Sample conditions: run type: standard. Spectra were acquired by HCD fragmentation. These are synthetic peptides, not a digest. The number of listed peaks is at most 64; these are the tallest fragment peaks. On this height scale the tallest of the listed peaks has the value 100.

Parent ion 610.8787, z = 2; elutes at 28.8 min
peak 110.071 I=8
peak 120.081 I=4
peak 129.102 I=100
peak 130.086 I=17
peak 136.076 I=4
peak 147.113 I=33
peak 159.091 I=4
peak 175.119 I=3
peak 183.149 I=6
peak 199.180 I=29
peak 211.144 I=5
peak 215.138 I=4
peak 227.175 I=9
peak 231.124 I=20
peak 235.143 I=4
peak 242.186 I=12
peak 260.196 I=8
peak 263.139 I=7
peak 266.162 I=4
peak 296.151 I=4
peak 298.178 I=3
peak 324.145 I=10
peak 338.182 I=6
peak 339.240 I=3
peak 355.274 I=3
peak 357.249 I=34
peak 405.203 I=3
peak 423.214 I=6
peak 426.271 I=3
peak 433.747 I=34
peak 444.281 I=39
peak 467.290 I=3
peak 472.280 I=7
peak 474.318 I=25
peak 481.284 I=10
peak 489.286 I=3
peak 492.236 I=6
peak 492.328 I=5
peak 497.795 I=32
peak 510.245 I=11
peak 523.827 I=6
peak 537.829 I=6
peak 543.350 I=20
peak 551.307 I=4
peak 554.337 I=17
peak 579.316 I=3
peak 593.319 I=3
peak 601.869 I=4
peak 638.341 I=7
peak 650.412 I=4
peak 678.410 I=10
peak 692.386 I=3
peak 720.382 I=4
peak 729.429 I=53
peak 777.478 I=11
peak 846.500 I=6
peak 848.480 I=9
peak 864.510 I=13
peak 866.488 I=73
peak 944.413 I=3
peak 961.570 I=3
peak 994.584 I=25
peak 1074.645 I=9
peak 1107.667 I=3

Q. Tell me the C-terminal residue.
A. K = lysine.

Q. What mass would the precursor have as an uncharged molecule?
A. 1219.743 Da, from (m/z − 1.00728) × 2.

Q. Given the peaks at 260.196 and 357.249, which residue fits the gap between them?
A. A residue mass of 97.053, that of proline (P), matches the observed gap of 97.053.

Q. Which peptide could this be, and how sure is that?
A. LLKHWVSPLK
Est. probability: 99%

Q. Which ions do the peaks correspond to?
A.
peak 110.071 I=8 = imm. H
peak 120.081 I=4 = ?
peak 129.102 I=100 = y1-H2O
peak 130.086 I=17 = y1-NH3
peak 136.076 I=4 = ?
peak 147.113 I=33 = y1
peak 159.091 I=4 = imm. W
peak 175.119 I=3 = ?
peak 183.149 I=6 = internal-PL-CO
peak 199.180 I=29 = a2
peak 211.144 I=5 = internal-PL
peak 215.138 I=4 = ?
peak 227.175 I=9 = b2
peak 231.124 I=20 = ?
peak 235.143 I=4 = ?
peak 242.186 I=12 = y2-H2O
peak 260.196 I=8 = y2
peak 263.139 I=7 = ?
peak 266.162 I=4 = internal-KH
peak 296.151 I=4 = internal-HW-CO
peak 298.178 I=3 = internal-SPL
peak 324.145 I=10 = internal-HW
peak 338.182 I=6 = ?
peak 339.240 I=3 = y3-H2O
peak 355.274 I=3 = b3
peak 357.249 I=34 = y3
peak 405.203 I=3 = ?
peak 423.214 I=6 = internal-HWV
peak 426.271 I=3 = y4-H2O
peak 433.747 I=34 = y7++
peak 444.281 I=39 = y4
peak 467.290 I=3 = ?
peak 472.280 I=7 = b8-H2O++
peak 474.318 I=25 = b4-H2O
peak 481.284 I=10 = b8++
peak 489.286 I=3 = y8-NH3++
peak 492.236 I=6 = ?
peak 492.328 I=5 = b4
peak 497.795 I=32 = y8++
peak 510.245 I=11 = internal-HWVS
peak 523.827 I=6 = ?
peak 537.829 I=6 = b9++
peak 543.350 I=20 = y5
peak 551.307 I=4 = internal-KHWV
peak 554.337 I=17 = y9++
peak 579.316 I=3 = ?
peak 593.319 I=3 = ?
peak 601.869 I=4 = prec-H2O++
peak 638.341 I=7 = ?
peak 650.412 I=4 = a5
peak 678.410 I=10 = b5
peak 692.386 I=3 = ?
peak 720.382 I=4 = ?
peak 729.429 I=53 = y6
peak 777.478 I=11 = b6
peak 846.500 I=6 = b7-H2O
peak 848.480 I=9 = y7-H2O
peak 864.510 I=13 = b7
peak 866.488 I=73 = y7
peak 944.413 I=3 = ?
peak 961.570 I=3 = b8
peak 994.584 I=25 = y8
peak 1074.645 I=9 = b9
peak 1107.667 I=3 = y9